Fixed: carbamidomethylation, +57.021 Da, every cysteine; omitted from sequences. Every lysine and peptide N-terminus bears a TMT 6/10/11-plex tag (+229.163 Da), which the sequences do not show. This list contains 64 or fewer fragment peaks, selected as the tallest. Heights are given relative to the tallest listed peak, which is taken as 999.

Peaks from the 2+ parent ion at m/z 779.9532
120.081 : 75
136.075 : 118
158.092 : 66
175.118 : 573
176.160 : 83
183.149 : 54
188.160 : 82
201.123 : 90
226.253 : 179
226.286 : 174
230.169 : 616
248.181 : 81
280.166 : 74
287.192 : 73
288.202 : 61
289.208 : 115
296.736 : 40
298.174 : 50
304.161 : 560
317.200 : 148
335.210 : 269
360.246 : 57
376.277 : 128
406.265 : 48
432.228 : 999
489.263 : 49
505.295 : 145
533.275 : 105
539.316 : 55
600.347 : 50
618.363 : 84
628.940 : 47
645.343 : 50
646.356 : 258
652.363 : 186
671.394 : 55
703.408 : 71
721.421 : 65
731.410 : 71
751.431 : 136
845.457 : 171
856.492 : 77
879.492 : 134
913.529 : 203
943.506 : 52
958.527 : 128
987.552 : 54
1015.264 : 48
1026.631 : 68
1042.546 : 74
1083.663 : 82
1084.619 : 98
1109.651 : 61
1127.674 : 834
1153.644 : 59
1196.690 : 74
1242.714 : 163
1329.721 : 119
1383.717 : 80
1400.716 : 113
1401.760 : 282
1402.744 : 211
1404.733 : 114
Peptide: SN[Deamidated]TLPISLQSIR
Estimated probability: 0.99
Precursor mass error: -0.7 ppm
Cleavages seen: 7 of 11
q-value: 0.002
Protein: Leucine-rich PPR motif-containing protein, mitochondrial (LRPPRC, P42704)
Position in protein: 530-541
Taxon: Homo sapiens
Observed mass: 1557.892 Da
Residues whose order the peaks leave open: P5-I6, S7-S10
Peak assignments: y1-NH3 158.09; y1 175.12; whole tag 230.17; int. PIS-H2O 280.17; y2 288.20; a1 289.21; int. PIS 298.17; b1 317.20; b2 432.23; b3 533.28; int. PISLQ 539.32; a4 618.36; b4 646.36; y6 703.41; b6 856.49; y9 1026.63; y10-H2O 1109.65; y10 1127.67; y11 1242.71

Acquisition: Sample organism: Homo sapiens. Conditions of this sample: strain: SaOS-2; material: osteosarcoma cells; tmt mix: MST4 overexpression and empty vector control, three replicates each. Proteins were proteolysed with trypsin. Data were collected with HCD fragmentation on Orbitrap Fusion.